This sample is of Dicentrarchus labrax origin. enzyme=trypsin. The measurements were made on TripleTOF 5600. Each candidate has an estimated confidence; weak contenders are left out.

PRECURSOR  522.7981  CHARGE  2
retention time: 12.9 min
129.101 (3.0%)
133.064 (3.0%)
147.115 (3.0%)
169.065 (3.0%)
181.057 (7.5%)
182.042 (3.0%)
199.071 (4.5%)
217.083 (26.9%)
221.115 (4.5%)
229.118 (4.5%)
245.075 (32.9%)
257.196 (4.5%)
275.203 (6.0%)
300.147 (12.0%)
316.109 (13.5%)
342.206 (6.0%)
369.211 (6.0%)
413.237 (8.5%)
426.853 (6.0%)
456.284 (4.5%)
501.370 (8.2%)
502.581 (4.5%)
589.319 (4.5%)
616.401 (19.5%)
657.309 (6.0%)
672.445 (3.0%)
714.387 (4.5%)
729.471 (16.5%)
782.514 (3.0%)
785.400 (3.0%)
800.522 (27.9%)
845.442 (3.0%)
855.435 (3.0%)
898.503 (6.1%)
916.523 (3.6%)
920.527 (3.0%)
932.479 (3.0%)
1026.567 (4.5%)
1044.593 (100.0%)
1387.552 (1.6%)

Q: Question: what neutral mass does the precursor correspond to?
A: It comes to 1043.582 Da, via (m/z − 1.00728) × 2.

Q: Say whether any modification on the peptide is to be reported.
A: No reportable modification.

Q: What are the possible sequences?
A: DEALDLLKK
ID confidence: very strong, 99%
Alternatives: -

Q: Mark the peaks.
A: 129.101 -> y1-18; 147.115 -> y1; 217.083 -> a2; 229.118 -> LD internal; 245.075 -> b2; 257.196 -> y2-18; 275.203 -> y2; 316.109 -> b3; 413.237 -> ALDL internal; 456.284 -> y8-18(2+); 501.370 -> y4; 616.401 -> y5; 657.309 -> b6; 782.514 -> y7-18; 800.522 -> y7; 898.503 -> b8; 1044.593 -> parent

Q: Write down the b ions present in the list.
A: b2, b3, b6 and b8.

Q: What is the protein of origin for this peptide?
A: Proteasome subunit beta (beta 2, A0A455ZAH3), residues 154 to 162.

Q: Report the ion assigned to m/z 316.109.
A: m/z 316.109 = b3; the first 3 residues (DEA), charge 1+.

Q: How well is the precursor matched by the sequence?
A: From the calculated m/z, 522.8004, an error of -4.4 ppm follows.